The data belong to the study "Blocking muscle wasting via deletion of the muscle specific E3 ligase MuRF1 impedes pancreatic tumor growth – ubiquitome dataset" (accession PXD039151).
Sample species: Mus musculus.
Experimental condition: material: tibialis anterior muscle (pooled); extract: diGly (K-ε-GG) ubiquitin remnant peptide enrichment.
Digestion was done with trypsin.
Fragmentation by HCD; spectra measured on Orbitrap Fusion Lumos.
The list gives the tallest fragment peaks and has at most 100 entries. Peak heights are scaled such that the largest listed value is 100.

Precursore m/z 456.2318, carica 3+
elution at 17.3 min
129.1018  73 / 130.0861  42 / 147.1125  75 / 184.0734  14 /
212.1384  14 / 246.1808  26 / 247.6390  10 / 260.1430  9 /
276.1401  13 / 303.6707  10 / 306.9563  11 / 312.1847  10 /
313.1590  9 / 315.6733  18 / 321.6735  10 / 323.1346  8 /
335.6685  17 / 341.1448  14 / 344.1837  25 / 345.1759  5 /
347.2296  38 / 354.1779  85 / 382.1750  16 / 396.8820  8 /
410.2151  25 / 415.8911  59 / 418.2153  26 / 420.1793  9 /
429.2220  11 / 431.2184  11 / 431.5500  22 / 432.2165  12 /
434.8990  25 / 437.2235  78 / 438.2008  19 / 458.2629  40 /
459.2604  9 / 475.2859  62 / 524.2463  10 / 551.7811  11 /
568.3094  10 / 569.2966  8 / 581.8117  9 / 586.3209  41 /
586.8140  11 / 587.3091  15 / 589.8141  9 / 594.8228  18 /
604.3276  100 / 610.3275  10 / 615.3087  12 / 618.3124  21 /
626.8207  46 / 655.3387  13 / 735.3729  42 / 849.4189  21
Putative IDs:
  M(ox)KK(gg)NMEQTVK [favoured]
  M(ox)K(gg)KNMEQTVK [outside chance]
Precursor neutral mass: 1365.674 Da
Explained peaks (best match):
604.3276 y_5
147.1125 y_1
129.1018 y_1-H2O
475.2859 y_4
735.3729 y_6
130.0861 y_1-NH3
586.3209 y_5-H2O
458.2629 y_4-NH3
347.2296 y_3
246.1808 y_2
434.8990 precursor-CH4SO+++
849.4189 y_7
587.3091 y_5-NH3
212.1384 b_2-CH4SO
276.1401 b_2
610.3275 y_9++